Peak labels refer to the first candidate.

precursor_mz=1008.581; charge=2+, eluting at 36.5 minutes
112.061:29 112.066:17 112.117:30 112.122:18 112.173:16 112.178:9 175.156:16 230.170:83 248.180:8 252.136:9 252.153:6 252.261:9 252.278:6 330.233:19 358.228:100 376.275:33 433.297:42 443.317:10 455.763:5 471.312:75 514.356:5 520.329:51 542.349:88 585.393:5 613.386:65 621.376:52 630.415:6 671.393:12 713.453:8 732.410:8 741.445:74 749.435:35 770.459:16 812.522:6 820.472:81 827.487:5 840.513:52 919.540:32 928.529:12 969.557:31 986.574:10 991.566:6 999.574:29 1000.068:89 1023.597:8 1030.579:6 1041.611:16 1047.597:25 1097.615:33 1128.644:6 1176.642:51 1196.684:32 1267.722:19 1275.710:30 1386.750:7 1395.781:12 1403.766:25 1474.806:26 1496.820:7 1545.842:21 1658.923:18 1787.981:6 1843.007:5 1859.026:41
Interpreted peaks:
  376.28 y_1
  433.30 y_2
  520.33 y_3
  621.38 y_4
  749.44 y_5
  820.47 y_6
  919.54 y_7
  1047.60 y_8
  1176.64 y_9
  1275.71 y_10
  1403.77 y_11
  1474.81 y_12
  1545.84 y_13
  1658.92 y_14
  358.23 b_1
  471.31 b_2
  542.35 b_3
  613.39 b_4
  741.45 b_5
  840.51 b_6
  969.56 b_7
  1097.62 b_8
  1196.68 b_9
  1267.72 b_10
  1395.78 b_11
  1496.82 b_12
  732.41 y_5-NH3
  1030.58 y_8-NH3
  1386.75 y_11-NH3
  330.23 a_1
  443.32 a_2
  514.36 a_3
  585.39 a_4
  713.45 a_5
  812.52 a_6
  999.57 p-H2O^2
  1000.07 p-NH3^2
  230.17 intact tag
Best hit: (+229.16)-QLAAQVEQVAQTSGK(+229.16)
Estimated confidence: 99%
PTMs: a TMT 6/10/11-plex tag on the N-terminus and a TMT 6/10/11-plex tag on K15 | Molecular formula: C81[13C]8H152N22[15N]2O28 | Calculated monoisotopic mass: 2015.1417 Da | Share of listed intensity explained: 81% | Bonds covered: 14 of 14 | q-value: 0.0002 | Neutral mass: 2015.147 Da | Stretches of unproven order: none

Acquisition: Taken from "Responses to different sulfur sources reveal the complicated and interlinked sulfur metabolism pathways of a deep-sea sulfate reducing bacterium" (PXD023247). This one is from Oceanidesulfovibrio marinus. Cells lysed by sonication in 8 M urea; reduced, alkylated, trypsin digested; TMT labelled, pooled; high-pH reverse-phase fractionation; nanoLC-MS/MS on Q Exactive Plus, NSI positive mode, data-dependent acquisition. Sample details: run type: fraction series; strain: CS1; material: cells. Digested with trypsin. Fragmentation: HCD; instrument: Q Exactive Plus.